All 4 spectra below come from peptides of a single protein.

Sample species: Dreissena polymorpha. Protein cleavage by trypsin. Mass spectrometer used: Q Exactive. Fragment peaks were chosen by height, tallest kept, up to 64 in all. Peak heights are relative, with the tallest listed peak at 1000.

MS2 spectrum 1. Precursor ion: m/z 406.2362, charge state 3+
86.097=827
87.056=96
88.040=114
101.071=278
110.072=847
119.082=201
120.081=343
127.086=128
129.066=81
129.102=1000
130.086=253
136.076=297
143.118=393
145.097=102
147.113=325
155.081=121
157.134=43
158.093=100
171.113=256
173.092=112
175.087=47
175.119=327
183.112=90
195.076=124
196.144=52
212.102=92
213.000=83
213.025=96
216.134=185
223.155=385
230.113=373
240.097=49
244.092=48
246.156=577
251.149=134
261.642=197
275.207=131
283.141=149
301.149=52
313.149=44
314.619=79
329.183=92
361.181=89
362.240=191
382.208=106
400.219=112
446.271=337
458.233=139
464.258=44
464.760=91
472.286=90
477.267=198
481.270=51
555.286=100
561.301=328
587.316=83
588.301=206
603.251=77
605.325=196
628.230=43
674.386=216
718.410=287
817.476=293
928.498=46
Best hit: VATQVLQDSKK
Match probability: 0.99
Interpreted peaks:
147.113	y1
275.207	y2
362.240	y3
477.267	y4
605.325	y5
718.410	y6
817.476	y7
171.113	b2
400.219	b4
129.102	y1-H2O
130.086	y1-NH3
587.316	y5-H2O
588.301	y5-NH3
464.760	y8-NH3++
382.208	b4-H2O
143.118	a2
283.141	int(ATQ-H2O)
301.149	int(ATQ)
329.183	int(TQV)
86.097	imm. L/I
88.040	imm. D
101.071	imm. Q

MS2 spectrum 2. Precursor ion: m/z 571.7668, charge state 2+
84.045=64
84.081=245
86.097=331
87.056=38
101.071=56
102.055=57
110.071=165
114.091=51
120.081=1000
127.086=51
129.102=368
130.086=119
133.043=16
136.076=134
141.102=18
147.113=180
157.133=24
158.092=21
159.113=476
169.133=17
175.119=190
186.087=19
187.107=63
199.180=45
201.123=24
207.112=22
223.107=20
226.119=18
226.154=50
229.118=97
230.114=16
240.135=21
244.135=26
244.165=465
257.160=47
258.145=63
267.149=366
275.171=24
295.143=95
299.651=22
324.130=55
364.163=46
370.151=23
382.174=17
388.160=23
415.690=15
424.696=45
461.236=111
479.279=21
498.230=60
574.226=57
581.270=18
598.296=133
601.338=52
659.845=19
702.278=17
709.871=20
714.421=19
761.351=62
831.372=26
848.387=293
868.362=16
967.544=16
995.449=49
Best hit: FFSYHGEQK
Match probability: 0.99
Interpreted peaks:
147.113	y1
275.171	y2
461.236	y4
598.296	y5
299.651	y5++
761.351	y6
848.387	y7
424.696	y7++
995.449	y8
498.230	y8++
295.143	b2
382.174	b3
868.362	b7
129.102	y1-H2O
130.086	y1-NH3
257.160	y2-H2O
258.145	y2-NH3
581.270	y5-NH3
831.372	y7-NH3
415.690	y7-H2O++
364.163	b3-H2O
267.149	a2
324.130	int(HGE)
370.151	int(SYH-H2O)
388.160	int(SYH)
84.045	imm. E-H2O
84.081	imm. K-NH3
101.071	imm. Q
102.055	imm. E
110.071	imm. H
120.081	imm. F
136.076	imm. Y

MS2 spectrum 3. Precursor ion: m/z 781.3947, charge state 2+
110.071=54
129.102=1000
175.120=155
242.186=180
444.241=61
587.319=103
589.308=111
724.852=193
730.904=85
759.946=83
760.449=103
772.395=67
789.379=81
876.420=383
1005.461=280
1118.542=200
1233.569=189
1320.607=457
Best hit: LKSDLESAEGKNDR
Match probability: 0.99
Interpreted peaks:
175.120	y1
589.308	y5
789.379	y7
876.420	y8
1005.461	y9
1118.542	y10
1233.569	y11
1320.607	y12
724.852	y13++
242.186	b2
444.241	b4
772.395	p-H2O++

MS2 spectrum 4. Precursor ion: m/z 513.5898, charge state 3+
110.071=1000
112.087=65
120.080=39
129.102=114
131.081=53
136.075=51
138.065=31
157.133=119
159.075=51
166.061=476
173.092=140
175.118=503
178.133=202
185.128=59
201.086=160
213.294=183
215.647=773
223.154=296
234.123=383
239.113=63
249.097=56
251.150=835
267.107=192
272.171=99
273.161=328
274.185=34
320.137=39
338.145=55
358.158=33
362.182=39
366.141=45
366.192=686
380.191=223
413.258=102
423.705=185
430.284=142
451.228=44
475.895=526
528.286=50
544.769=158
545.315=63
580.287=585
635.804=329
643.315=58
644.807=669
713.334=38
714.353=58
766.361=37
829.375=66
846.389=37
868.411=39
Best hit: LHEALEDADDVRR
Match probability: 0.99
Interpreted peaks:
175.118	y1
430.284	y3
215.647	y3++
545.315	y4
273.161	y4++
366.192	y6++
423.705	y7++
544.769	y9++
580.287	y10++
644.807	y11++
713.334	y12++
475.895	y12+++
251.150	b2
380.191	b3
451.228	b4
413.258	y3-NH3
528.286	y4-NH3
643.315	y5-NH3
714.353	y6-NH3
829.375	y7-NH3
635.804	y11-H2O++
362.182	b3-H2O
223.154	a2
157.133	int(AL-CO)
173.092	int(EA-CO)
185.128	int(AL)
201.086	int(EA)
239.113	int(HE-CO)
249.097	int(HE-H2O)
267.107	int(HE)
320.137	int(HEA-H2O)
338.145	int(HEA)
358.158	int(LED)
110.071	imm. H
112.087	imm. R-NH3

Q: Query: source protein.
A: Myosin motor domain-containing protein (DPMN_000729, A0A9D4MHX9).